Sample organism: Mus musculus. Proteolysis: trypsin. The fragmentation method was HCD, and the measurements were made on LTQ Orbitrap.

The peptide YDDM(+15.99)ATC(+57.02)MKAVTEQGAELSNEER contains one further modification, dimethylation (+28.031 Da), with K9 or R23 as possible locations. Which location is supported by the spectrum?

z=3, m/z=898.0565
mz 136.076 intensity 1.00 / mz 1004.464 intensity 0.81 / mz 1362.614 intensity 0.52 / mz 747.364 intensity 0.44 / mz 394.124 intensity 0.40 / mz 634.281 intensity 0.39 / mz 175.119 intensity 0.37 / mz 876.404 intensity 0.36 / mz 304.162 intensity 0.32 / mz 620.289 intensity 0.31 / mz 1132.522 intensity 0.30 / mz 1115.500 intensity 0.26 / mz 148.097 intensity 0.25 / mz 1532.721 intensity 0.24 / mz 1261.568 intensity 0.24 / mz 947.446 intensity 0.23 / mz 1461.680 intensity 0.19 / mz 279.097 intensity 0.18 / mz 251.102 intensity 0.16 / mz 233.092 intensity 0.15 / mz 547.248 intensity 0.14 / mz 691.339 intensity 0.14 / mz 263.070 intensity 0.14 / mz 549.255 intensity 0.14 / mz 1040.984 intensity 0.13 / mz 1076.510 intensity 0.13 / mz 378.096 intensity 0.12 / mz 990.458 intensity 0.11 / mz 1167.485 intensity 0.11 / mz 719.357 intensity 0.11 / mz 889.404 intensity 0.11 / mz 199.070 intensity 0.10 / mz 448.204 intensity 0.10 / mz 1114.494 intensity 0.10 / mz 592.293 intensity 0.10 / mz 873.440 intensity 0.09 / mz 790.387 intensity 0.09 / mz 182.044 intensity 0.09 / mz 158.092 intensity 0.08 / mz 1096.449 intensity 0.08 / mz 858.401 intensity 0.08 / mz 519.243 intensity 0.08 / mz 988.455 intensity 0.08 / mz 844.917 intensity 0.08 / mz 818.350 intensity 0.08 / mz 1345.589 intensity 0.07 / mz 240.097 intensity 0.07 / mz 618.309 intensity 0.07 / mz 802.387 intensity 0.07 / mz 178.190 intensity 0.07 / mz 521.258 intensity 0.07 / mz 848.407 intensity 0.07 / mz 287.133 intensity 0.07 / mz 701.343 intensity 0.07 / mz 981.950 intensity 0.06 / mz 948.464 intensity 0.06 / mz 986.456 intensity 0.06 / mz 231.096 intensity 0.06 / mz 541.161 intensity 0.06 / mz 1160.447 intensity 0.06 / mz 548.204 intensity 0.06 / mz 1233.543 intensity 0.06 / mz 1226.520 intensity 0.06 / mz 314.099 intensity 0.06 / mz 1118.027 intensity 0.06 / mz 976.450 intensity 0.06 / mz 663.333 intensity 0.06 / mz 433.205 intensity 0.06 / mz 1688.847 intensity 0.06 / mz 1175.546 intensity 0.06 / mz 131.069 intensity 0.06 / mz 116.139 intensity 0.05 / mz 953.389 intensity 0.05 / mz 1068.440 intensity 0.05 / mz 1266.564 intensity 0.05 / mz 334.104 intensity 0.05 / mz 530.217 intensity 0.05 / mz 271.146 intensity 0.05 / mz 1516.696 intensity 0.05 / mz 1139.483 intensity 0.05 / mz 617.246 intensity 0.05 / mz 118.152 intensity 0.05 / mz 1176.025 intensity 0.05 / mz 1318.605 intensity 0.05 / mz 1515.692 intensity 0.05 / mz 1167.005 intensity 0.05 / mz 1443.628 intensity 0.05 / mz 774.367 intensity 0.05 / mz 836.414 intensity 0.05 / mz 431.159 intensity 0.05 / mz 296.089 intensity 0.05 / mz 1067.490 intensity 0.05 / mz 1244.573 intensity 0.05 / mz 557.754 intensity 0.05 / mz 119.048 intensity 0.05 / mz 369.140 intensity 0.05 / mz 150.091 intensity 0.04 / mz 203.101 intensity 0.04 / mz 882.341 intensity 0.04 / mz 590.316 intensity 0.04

It sits on K9: YDDM(+15.99)ATC(+57.02)MK(+28.03)AVTEQGAELSNEER. Localization to K9 is in line with y6 at 747.364, y9 at 1004.464 and y12 at 1362.614; localization to R23 is not.

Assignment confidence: 90%
Peak assignments: 136.076 Imm-Y, 158.092 y1-NH3, 175.119 y1, 203.101 internal TE-CO, 231.096 internal TE, 251.102 a2, 263.070 internal DM(+15.99), 279.097 b2, 287.133 y2-NH3, 304.162 y2, 334.104 internal DM(+15.99)A, 378.096 internal DDM(+15.99), 394.124 b3, 433.205 y3, 448.204 internal C(+57.02)MK(+28.03), 519.243 internal C(+57.02)MK(+28.03)A, 530.217 y4-NH3, 541.161 b4, 547.248 y4, 549.255 internal TC(+57.02)MK(+28.03), 617.246 y5-NH3, 634.281 y5, 747.364 y6, 836.414 y15-NH3^2+, 858.401 y7-H2O, 876.404 y7, 947.446 y8, 981.950 y17-NH3^2+, 986.456 y9-H2O, 990.458 y17^2+, 1004.464 y9, 1040.984 y18^2+, 1067.490 y19-H2O^2+, 1076.510 y19^2+, 1096.449 b9-CH4SO, 1115.500 y10-NH3, 1132.522 y10, 1160.447 b9, 1167.485 b10-CH4SO, 1261.568 y11, 1345.589 y12-NH3, 1362.614 y12, 1461.680 y13, 1515.692 y14-NH3, 1516.696 y14-NH3 13C, 1532.721 y14, 1688.847 y15